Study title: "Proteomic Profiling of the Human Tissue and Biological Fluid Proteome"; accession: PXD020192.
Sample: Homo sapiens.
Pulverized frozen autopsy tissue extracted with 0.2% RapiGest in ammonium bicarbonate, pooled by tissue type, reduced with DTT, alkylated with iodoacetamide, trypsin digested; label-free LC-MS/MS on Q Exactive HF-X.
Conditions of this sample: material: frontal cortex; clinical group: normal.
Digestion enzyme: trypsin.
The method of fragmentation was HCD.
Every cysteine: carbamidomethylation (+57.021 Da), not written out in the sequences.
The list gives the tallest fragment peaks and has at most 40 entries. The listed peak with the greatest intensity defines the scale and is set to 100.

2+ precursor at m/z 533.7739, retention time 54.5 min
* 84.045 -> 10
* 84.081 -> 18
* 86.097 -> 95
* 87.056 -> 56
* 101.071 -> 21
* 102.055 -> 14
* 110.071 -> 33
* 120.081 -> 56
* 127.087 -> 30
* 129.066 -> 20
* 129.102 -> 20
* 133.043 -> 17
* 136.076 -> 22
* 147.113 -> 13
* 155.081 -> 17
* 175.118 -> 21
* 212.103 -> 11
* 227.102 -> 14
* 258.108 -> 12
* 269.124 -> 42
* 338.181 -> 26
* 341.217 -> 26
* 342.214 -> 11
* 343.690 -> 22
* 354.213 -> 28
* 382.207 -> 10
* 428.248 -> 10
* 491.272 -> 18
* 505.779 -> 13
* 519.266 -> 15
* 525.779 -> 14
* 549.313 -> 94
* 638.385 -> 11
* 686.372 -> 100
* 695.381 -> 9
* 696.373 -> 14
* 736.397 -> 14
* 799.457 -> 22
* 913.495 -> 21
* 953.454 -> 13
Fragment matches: 175.118 y1, 338.181 y2, 736.397 y6, 953.454 y8, 86.097 immonium L/I, 133.043 immonium C(cam), 136.076 immonium Y
ID: LGCGLLDYR, probability 0.99
Chemical formula: C46H75N13O14S
Mass error: +5.2 ppm
Matched intensity: 20%
Bond coverage: 4 of 8
Protein: Presequence protease, mitochondrial (PITRM1, Q5JRX3)
Residues: 625-633